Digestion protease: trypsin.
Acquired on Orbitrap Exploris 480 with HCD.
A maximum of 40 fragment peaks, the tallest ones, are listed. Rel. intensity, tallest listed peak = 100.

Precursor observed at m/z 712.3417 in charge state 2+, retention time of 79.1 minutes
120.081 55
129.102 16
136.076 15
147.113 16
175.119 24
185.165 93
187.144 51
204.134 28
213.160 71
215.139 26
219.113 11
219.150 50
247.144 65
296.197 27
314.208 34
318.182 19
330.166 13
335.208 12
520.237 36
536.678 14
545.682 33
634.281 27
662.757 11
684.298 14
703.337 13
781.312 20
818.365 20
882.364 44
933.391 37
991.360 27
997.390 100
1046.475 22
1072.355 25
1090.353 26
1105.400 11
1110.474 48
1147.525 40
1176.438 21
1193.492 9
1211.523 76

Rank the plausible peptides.
VLTLDTM(ox)NPC(mmts)VR
Est. probability: 0.99

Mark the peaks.
175.119 [y1] | 185.165 [a2] | 187.144 [int. LT-CO] | 213.160 [b2] | 215.139 [int. LT] | 296.197 [b3-H2O] | 314.208 [b3] | 330.166 [int. TLD] | 520.237 [y4] | 634.281 [y5] | 703.337 [precursor-H2O^2] | 781.312 [y6] | 818.365 [y7-CH4SO] | 882.364 [y7] | 933.391 [y8-CH4SO] | 997.390 [y8] | 1046.475 [y9-CH4SO] | 1110.474 [y9] | 1147.525 [y10-CH4SO] | 1211.523 [y10]

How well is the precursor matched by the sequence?
The calculated m/z is 712.3407, so the error is +1.3 ppm.

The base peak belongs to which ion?
It is y8 at m/z 997.390: the last 8 residues (DTMNPCVR), charge 1+.

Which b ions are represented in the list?
b2 and b3.

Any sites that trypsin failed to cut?
None were missed.